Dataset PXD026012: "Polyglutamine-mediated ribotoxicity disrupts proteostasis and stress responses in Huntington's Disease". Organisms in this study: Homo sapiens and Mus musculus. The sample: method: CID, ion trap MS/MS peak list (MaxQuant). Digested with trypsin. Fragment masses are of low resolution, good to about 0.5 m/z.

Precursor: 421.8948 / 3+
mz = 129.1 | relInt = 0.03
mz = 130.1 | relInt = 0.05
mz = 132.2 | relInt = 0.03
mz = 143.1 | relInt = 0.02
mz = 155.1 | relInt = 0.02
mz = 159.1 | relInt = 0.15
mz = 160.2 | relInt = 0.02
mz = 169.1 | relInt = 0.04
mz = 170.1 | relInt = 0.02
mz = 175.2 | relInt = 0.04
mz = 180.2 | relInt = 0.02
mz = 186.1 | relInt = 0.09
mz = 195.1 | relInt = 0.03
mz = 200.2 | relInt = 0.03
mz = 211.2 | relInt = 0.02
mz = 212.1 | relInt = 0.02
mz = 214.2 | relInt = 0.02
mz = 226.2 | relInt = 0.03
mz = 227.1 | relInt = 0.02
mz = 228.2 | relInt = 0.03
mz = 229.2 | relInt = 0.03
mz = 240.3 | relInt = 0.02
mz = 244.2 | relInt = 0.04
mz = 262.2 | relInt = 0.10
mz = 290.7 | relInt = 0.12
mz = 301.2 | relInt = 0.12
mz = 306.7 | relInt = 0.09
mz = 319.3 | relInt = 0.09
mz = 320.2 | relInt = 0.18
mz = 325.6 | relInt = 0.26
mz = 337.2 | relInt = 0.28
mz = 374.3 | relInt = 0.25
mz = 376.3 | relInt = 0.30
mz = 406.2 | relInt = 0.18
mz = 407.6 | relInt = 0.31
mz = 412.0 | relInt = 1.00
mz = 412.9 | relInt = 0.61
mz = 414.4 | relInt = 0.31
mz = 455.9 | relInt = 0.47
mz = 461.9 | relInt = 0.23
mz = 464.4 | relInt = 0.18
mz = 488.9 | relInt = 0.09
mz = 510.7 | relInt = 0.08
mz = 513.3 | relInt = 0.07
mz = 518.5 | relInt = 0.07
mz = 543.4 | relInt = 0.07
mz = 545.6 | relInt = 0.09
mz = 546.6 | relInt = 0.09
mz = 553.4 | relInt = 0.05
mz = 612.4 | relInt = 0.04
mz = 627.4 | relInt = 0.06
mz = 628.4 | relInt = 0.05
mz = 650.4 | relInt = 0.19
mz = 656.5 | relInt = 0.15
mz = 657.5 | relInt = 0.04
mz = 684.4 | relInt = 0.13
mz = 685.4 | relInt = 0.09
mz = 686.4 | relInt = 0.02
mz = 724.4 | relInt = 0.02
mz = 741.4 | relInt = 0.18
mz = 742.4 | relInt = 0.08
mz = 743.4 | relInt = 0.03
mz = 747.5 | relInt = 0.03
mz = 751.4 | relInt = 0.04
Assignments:
129.1,y1-H2O
130.1,y1-NH3
159.1,immonium W
169.1,b2++
200.2,b1
226.2,y2-H2O
244.2,y2
262.2,b3++
290.7,b4++
301.2,y3
319.3,b5++
320.2,b2-NH3
337.2,b2
376.3,b6++
414.4,y4
464.4,y9++
510.7,b9++
513.3,y5
627.4,y6
684.4,y7
724.4,y8-NH3
741.4,y8
742.4,y8 isotope
751.4,b6
Putative peptide: (carb)-RHWGGNVLGPK (confidence 85%); or another sequence or form (confidence 15%)
Formula: C56H86N20O14 | Explained intensity: 35% | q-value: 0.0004 | Residues whose order the peaks leave open: P10-K11